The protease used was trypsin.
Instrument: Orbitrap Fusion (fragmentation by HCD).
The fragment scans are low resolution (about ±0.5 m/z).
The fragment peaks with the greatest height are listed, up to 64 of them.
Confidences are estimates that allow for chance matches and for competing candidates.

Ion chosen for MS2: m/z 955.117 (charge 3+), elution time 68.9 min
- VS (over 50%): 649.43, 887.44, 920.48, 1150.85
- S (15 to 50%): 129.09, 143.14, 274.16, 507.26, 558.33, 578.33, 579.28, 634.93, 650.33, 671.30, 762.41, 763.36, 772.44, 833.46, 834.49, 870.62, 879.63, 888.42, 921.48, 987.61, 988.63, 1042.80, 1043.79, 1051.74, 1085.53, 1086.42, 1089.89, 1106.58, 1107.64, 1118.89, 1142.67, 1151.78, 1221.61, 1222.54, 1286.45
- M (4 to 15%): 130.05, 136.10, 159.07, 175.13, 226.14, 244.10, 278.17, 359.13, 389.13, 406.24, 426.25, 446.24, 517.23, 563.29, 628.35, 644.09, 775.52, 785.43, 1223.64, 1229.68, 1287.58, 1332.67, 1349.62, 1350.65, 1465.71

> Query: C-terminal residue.
R, that is, arginine.

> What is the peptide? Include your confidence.
SGARGELTDPTGSGLDQDWSAIAATQCR (99%)

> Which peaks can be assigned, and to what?
887.44 is b9; 649.43 is y6; 920.48 is y9; 578.33 is y5; 762.41 is y7; 888.42 is b9 M+1; 1106.58 is y10; 1221.61 is y11; 833.46 is y8; 921.48 is y9 M+1; 1107.64 is y10 M+1; 507.26 is y4; 772.44 is b8; 650.33 is y6 M+1; 1085.53 is b11; 1051.74 is b21(2+); 879.63 is b18(2+); 558.33 is b6; 763.36 is y7 M+1; 870.62 is b18-H2O(2+); 834.49 is y8 M+1; 1142.67 is b12; 1222.54 is y11 M+1; 579.28 is y5 M+1; 634.93 is b14-H2O(2+); 671.30 is b7; 644.09 is b14(2+); 159.07 is imm W; 406.24 is y3; 175.13 is y1; 389.13 is y3-NH3; 1349.62 is y12; 1229.68 is b13 or b25(2+); 1332.67 is y12-NH3; 278.17 is y2

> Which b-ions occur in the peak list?
b6, b7, b8, b9, b11, b12, b14, b18 and b21.

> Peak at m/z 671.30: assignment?
At m/z 671.30: b7, corresponding to the first 7 residues (SGARGEL), charge 1+.

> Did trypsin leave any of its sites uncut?
1 in total, after R4.

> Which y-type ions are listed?
y1, y2, y3, y4, y5, y6, y7, y8, y9, y10, y11 and y12.